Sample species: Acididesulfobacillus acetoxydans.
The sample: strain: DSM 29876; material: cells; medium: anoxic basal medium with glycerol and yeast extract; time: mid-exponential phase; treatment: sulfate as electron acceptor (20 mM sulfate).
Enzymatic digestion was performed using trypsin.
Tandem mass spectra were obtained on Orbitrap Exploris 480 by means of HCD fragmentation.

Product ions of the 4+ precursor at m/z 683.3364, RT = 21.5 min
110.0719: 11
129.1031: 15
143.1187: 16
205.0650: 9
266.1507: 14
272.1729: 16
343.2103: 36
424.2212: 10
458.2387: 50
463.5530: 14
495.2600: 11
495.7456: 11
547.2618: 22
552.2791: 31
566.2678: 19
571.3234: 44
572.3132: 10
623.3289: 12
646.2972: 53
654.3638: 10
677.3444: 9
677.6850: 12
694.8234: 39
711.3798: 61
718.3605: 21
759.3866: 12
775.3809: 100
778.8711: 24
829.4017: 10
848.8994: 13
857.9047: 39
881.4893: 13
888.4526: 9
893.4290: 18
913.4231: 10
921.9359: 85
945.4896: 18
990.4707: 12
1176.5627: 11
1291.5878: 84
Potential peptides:
1. TRIHDTEHWDPPATGAGIGM(+15.99)IDAPR (confidence 99%)
Modifications: oxidation on M20
Formula: C117H180N36O38S
Precursor mass error: +6.8 ppm
Protein: Ferredoxin hydrogenase (DEACI_0833, A0A8S0WWC6)
Location: 407-431
Taxon: Acididesulfobacillus acetoxydans
Observed mass: 2729.316 Da
Ions assigned:
mz,ion
110.0719,imm(H)
205.0650,internal-GM(+15.99)
266.1507,internal-PPA
272.1729,y2
343.2103,y3
424.2212,internal-PPATG
458.2387,y4
463.5530,b11+++
495.2600,internal-PPATGA
495.7456,b8++
571.3234,y5
623.3289,b5
646.2972,b10++
654.3638,y6-CH4SO
694.8234,b11++
711.3798,y7-CH4SO
718.3605,y6
775.3809,y7
778.8711,b13++
829.4017,b14++
848.8994,b15-H2O++
857.9047,b15++
881.4893,y9-CH4SO
893.4290,b16++
913.4231,b17-NH3++
921.9359,b17++
945.4896,y9
1176.5627,b9
1291.5878,b10